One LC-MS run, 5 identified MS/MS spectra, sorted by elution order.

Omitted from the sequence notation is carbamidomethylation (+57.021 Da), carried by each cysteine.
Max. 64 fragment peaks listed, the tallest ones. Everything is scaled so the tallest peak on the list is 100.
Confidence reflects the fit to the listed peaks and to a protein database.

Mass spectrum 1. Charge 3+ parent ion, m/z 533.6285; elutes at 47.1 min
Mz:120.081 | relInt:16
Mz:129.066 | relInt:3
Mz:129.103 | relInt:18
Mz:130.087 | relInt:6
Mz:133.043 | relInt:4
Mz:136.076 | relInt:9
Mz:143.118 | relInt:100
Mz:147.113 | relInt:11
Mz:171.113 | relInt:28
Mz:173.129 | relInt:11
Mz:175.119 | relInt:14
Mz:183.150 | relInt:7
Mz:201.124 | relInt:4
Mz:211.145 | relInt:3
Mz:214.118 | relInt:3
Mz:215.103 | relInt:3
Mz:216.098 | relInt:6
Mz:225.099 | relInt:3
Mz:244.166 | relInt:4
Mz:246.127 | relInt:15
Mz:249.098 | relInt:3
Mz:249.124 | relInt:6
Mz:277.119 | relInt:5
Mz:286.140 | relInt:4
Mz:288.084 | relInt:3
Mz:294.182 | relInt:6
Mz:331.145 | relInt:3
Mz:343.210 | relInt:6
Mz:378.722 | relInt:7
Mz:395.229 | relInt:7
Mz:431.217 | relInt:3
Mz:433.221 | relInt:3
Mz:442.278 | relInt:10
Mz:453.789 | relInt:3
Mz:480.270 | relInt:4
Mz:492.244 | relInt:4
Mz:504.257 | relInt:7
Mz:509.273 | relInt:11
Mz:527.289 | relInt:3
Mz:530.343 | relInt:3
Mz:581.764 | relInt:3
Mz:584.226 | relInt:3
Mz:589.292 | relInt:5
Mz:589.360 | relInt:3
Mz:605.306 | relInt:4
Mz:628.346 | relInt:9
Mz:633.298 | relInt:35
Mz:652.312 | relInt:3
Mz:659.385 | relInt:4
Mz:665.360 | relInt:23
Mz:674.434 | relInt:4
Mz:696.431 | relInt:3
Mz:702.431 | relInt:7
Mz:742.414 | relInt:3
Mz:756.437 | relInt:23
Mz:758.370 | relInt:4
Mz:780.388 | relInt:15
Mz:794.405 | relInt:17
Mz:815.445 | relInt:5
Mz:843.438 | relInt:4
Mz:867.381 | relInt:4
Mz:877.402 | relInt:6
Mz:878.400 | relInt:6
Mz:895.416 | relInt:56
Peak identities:
ion	m/z
imm F	120.081
y1-H2O+	129.103
y1-NH3+	130.087
y1+	147.113
y6++	378.722
b3+	433.221
b4+	504.257
y4+	530.343
a5+	605.306
b5+	633.298
y5+	659.385
y6+	756.437
a7+	815.445
b7+	843.438
Candidate: RFEAEPLPENIRK - 99%
Precursor neutral mass: 1597.864 Da

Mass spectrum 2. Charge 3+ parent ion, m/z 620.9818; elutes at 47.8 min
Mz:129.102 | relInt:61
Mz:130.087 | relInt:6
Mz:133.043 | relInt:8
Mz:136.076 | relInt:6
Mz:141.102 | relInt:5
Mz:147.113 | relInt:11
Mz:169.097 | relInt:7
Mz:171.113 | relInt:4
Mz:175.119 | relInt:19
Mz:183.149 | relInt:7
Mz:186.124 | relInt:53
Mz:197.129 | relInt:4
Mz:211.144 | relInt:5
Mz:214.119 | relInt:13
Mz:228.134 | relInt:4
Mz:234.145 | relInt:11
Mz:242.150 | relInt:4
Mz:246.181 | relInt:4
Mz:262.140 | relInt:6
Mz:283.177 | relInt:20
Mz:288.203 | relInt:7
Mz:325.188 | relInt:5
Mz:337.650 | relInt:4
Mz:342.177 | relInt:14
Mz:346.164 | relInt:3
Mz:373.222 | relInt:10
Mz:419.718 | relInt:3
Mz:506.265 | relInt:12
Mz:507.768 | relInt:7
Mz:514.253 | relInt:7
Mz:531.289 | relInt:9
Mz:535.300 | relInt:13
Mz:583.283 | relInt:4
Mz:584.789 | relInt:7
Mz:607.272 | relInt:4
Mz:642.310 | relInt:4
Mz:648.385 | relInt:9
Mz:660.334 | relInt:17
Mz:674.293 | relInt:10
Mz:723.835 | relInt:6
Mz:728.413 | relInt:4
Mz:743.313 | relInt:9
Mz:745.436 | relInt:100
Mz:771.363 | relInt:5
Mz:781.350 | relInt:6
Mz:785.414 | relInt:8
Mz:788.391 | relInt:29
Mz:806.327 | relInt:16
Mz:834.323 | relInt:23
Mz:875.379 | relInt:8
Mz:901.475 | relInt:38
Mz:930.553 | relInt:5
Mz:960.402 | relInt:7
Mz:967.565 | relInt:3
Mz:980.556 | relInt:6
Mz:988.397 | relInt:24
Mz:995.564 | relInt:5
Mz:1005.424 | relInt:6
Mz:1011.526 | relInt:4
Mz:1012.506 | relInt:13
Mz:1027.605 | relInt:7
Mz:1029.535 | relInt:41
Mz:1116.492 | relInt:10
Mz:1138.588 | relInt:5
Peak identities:
ion	m/z
imm C(cam)	133.043
y1+	175.119
int PGK	283.177
int PLN	325.188
b5++	337.650
y6++	373.222
y4+	535.300
b10++	607.272
y5+	648.385
b5+	674.293
y6-NH3+	728.413
y6+	745.436
a6+	806.327
b6+	834.323
y8+	930.553
a8+	960.402
b8+	988.397
y9+	1027.605
b9+	1116.492
Candidate: VREECCPGKPLNVFR - 99%
Precursor neutral mass: 1859.924 Da

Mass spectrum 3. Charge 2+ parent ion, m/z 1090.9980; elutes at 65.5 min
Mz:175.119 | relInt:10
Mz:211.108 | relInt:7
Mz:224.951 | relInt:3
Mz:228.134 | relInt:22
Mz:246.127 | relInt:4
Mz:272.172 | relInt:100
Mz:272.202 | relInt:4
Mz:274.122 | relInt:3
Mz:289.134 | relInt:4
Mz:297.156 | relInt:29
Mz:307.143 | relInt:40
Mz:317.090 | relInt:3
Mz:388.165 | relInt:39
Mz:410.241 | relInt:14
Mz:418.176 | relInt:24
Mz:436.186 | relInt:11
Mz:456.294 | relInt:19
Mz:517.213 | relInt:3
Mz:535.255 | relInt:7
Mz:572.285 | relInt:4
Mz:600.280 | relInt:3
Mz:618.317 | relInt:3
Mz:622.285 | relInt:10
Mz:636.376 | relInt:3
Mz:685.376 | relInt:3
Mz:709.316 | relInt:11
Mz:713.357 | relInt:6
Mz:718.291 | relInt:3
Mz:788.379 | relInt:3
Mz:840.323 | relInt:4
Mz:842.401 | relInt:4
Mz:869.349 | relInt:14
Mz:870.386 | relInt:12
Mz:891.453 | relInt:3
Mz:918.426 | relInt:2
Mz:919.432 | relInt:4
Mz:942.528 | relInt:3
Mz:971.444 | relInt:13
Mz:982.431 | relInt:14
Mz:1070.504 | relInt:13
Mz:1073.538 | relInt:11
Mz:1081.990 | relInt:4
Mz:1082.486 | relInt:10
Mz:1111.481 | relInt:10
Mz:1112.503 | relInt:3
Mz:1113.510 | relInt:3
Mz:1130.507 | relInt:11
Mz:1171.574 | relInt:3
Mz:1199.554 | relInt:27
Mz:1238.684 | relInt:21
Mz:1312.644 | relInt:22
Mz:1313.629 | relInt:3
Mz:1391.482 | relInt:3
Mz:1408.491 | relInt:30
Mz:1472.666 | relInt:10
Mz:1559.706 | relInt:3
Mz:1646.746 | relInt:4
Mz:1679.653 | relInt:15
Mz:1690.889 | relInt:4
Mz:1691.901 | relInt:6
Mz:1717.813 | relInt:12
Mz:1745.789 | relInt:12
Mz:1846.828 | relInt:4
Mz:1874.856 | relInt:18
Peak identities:
ion	m/z
int LN	228.134
int LC-CO	246.127
int LC	274.122
y2-H2O+	289.134
y2+	307.143
y3-H2O+	418.176
y3+	436.186
y4+	535.255
b10++	600.280
y5+	622.285
y6+	709.316
b6+	713.357
b7+	842.401
y7+	869.349
y14++	870.386
b8+	971.444
y8+	982.431
b9+	1070.504
precursor-H2O++	1081.990
precursor-NH3++	1082.486
y9+	1111.481
b10+	1199.554
b11+	1312.644
b12+	1472.666
b13+	1559.706
b14+	1646.746
a15+	1717.813
b15+	1745.789
b16+	1874.856
Candidate: VLNDRDEEVELCSSVECK - 99%
Precursor neutral mass: 2179.981 Da

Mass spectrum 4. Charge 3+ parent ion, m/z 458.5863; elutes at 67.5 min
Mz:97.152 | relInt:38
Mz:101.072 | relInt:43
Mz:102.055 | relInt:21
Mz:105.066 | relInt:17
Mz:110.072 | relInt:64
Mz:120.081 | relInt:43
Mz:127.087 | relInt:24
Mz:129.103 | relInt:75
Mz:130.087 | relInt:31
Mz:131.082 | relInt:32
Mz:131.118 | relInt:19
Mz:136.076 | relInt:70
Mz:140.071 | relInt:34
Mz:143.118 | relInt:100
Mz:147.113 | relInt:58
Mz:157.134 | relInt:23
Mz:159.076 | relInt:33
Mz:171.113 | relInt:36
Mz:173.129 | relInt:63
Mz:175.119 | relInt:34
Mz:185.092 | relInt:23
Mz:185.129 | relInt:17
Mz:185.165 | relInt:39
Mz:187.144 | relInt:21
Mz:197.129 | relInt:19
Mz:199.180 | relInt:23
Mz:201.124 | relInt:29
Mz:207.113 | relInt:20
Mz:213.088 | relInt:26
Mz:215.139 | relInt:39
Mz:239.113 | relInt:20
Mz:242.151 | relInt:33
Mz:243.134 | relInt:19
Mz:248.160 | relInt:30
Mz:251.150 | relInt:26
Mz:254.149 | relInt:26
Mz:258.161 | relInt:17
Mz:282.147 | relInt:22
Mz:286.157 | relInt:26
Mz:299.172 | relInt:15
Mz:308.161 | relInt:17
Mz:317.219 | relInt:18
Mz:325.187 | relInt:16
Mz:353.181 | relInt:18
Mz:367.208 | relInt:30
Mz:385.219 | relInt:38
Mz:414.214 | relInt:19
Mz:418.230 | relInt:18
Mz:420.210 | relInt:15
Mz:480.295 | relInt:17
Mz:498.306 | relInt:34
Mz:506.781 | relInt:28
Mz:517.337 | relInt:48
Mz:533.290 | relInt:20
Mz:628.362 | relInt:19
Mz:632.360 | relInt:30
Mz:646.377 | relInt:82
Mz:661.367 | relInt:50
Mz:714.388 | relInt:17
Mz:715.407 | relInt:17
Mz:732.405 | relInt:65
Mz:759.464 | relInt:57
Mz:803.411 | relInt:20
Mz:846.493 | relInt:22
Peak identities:
ion	m/z
imm Q	101.072
a1+	102.055
imm H	110.072
y1-H2O+	129.103
y1-NH3+	130.087
imm Y	136.076
y1+	147.113
b2-H2O+	213.088
int GLA	242.151
y2+	248.160
int LQG	299.172
y3-H2O+	367.208
y3+	385.219
int YLH	414.214
y4-H2O+	480.295
y4+	498.306
y9-H2O++	506.781
y5+	661.367
y6-H2O+	714.388
y6+	732.405
Candidate: ETLQGLAYLHTK - 99%
Precursor neutral mass: 1372.737 Da

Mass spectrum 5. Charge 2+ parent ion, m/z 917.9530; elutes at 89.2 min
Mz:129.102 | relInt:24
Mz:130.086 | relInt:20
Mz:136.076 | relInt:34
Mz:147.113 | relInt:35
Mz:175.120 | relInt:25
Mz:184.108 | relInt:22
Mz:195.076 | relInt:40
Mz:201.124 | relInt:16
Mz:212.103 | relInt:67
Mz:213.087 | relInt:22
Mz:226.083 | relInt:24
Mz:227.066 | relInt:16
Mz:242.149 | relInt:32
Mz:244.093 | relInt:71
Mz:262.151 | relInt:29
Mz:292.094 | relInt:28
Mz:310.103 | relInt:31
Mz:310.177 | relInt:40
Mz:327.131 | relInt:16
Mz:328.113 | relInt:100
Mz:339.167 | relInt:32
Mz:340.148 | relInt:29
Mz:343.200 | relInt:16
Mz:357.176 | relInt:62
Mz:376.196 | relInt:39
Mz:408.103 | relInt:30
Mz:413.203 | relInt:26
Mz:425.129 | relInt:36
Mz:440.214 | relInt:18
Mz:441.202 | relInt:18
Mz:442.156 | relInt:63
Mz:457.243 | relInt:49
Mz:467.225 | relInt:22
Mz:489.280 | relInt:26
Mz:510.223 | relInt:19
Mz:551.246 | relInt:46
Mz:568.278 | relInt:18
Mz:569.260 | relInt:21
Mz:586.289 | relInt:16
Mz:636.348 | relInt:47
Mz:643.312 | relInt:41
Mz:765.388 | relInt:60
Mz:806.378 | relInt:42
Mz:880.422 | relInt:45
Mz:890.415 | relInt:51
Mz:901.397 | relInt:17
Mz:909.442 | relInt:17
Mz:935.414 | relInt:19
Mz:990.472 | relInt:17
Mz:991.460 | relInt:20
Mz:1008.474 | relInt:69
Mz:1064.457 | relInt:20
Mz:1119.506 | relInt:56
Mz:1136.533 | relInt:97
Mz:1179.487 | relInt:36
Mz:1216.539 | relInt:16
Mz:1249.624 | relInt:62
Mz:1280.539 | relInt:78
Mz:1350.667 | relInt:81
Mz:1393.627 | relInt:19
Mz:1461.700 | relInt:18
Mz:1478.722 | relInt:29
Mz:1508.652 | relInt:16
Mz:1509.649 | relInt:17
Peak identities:
ion	m/z
y1+	175.120
b2-H2O+	226.083
b2-NH3+	227.066
int LQ	242.149
b2+	244.093
y2+	262.151
b3-H2O+	339.167
b3-NH3+	340.148
int LQT	343.200
b3+	357.176
y3+	376.196
b4-H2O+	467.225
y4+	489.280
b5-H2O+	568.278
b5-NH3+	569.260
b5+	586.289
y5+	636.348
y6+	765.388
y7+	880.422
precursor-NH3++	909.442
y8-H2O+	990.472
y8-NH3+	991.460
y8+	1008.474
y9-NH3+	1119.506
y9+	1136.533
y10+	1249.624
y11+	1350.667
y12-NH3+	1461.700
y12+	1478.722
Candidate: QDLQTLQQDEFLNSR - 99%
Precursor neutral mass: 1833.891 Da

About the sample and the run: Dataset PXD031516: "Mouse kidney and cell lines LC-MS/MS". Species of origin: Mus musculus. Experimental condition: genotype: wild type. enzyme=trypsin. Precursors were fragmented using HCD.